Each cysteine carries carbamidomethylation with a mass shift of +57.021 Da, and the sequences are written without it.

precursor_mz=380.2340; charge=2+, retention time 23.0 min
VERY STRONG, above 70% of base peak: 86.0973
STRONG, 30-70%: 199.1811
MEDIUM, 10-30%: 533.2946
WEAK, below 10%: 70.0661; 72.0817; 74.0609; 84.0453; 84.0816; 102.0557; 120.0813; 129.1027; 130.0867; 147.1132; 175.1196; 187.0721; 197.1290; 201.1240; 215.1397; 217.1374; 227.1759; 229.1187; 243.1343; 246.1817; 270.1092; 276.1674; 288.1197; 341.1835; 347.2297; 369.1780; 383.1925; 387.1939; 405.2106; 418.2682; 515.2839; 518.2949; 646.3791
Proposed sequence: LIDATVK
Assignment confidence: 99%
Could also be: nothing close
Mods: none
Error: -0.5 ppm
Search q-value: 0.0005
Measured neutral mass: 758.453 Da
Order not shown by the fragments: none
Labelled peaks:
imm. L/I	86.0973
a2	199.1811
y5	533.2946
internal DAT	288.1197
y1	147.1132
internal DAT-H2O	270.1092
y2	246.1817
y1-H2O	129.1027
y4	418.2682
imm. V	72.0817
imm. K-NH3	84.0816
y3	347.2297
y6	646.3791
b2	227.1759
y1-NH3	130.0867
y4-NH3 2+	201.1240
internal DA	187.0721
y5-H2O	515.2839
internal ID	229.1187
imm. T	74.0609

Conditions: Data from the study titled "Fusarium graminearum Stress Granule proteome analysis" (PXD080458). Organism of origin: Fusarium graminearum. Recorded for this sample: extract: stress granule-enriched fraction. Digestion protease: trypsin. Which instrument? Q Exactive.